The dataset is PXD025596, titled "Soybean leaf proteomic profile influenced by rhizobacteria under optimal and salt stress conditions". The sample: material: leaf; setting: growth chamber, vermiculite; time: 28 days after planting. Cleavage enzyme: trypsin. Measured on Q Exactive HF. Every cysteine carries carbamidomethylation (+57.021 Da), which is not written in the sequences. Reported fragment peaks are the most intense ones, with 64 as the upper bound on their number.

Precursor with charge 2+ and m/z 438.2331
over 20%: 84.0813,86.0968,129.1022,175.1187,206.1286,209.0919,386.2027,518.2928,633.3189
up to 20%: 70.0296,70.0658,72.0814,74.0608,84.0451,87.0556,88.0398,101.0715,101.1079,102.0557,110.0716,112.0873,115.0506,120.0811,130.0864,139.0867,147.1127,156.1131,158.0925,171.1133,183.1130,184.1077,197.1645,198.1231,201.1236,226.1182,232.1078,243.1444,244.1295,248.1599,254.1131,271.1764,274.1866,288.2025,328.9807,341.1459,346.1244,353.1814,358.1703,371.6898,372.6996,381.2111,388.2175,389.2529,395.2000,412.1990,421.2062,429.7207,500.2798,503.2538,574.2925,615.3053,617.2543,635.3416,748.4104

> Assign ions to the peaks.
175.1187: y1, 288.2025: y2, 389.2529: y3, 518.2928: y4, 633.3189: y5, 381.2111: y6(2+), 243.1444: b2, 358.1703: b3, 158.0925: y1-NH3, 271.1764: y2-NH3, 500.2798: y4-H2O, 615.3053: y5-H2O, 372.6996: y6-NH3(2+), 226.1182: b2-NH3, 341.1459: b3-NH3, 87.0556: a1, 429.7207: parent-NH3(2+), 346.1244: internal DET, 74.0608: immonium T, 84.0451: immonium E-H2O, 84.0813: immonium K-NH3, 86.0968: immonium L/I, 88.0398: immonium D, 101.1079: immonium K, 102.0557: immonium E, 112.0873: immonium R-NH3

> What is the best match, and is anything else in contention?
1) NKDETLR, almost certain

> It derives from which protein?
Linoleate 9S-lipoxygenase-4 (LOX1.5, P38417), residues 815 to 821 (not unique: other genes encoding it, 4).

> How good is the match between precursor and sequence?
The error is +0.9 ppm relative to the theoretical m/z of 438.2327.

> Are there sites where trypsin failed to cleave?
The number of missed sites is 1: after K2.